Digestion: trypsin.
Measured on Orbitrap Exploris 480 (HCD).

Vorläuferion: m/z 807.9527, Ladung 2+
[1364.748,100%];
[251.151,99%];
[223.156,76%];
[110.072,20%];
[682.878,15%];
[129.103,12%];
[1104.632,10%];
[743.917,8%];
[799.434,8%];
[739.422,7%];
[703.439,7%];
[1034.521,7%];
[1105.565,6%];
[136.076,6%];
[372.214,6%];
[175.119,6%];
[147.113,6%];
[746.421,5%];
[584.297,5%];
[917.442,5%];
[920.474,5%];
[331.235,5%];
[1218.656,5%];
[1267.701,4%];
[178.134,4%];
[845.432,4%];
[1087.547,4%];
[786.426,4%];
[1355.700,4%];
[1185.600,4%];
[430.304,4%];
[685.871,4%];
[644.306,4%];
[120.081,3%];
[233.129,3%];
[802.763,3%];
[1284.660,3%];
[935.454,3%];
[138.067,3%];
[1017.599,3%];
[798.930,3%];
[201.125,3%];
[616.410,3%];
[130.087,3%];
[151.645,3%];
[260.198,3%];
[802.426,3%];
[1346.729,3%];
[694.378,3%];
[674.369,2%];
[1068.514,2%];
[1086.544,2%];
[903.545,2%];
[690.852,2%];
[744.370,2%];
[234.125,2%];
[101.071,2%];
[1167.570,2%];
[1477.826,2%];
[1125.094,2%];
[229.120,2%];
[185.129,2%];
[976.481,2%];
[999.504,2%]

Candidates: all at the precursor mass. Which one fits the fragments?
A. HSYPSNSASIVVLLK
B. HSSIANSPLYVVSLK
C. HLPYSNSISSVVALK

C. Matched b and y ions per candidate: 5 for A, 5 for B and 18 for C.

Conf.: 99%
Annotated peaks:
mz,ion
147.113,y1
260.198,y2
331.235,y3
430.304,y4
616.410,y6
703.439,y7
1017.599,y10
1104.632,y11
1267.701,y12
1364.748,y13
682.878,y13++
1477.826,y14
739.422,y14++
251.151,b2
999.504,b9
1185.600,b11
1284.660,b12
1355.700,b13
129.103,y1-H2O
130.087,y1-NH3
1346.729,y13-H2O
674.369,y13-NH3++
1068.514,b10-H2O
584.297,b11-H2O++
223.156,a2
799.434,precursor-NH3++
185.129,AL internal
201.125,SI internal
110.072,immonium H
136.076,immonium Y